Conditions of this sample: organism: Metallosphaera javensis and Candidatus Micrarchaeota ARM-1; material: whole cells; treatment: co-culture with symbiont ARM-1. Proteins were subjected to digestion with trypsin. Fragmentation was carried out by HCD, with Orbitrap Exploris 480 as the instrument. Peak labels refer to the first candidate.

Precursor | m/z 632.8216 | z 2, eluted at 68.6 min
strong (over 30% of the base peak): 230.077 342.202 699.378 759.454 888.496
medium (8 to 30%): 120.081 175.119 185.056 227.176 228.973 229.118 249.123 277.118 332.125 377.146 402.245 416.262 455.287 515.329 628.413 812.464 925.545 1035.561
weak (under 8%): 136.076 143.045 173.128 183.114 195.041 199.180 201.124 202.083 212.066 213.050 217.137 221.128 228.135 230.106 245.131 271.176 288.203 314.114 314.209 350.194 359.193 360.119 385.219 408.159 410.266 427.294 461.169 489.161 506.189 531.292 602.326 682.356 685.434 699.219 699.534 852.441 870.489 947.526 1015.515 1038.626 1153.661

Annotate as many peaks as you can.
mz,ion
175.119,y1
288.203,y2
402.245,y3
515.329,y4
628.413,y5
759.454,y6
888.496,y7
1035.561,y8
230.077,b2
377.146,b3
506.189,b4
271.176,y2-NH3
385.219,y3-NH3
870.489,y7-H2O
212.066,b2-H2O
213.050,b2-NH3
360.119,b3-NH3
489.161,b4-NH3
202.083,a2
199.180,internal II-CO
217.137,internal MI-CO
227.176,internal II
228.135,internal IN
245.131,internal MI
249.123,internal FE-CO
277.118,internal FE
408.159,internal FEM
120.081,F immonium

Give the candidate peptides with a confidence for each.
DNFEMIINLR
Chance of being right: 99%

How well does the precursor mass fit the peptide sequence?
+0.4 ppm, based on a calculated m/z of 632.8214.

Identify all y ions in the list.
y1, y2, y3, y4, y5, y6, y7 and y8.

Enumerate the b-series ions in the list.
b2, b3 and b4.

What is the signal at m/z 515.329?
m/z 515.329 is y4: the last 4 residues (INLR), charge 1+.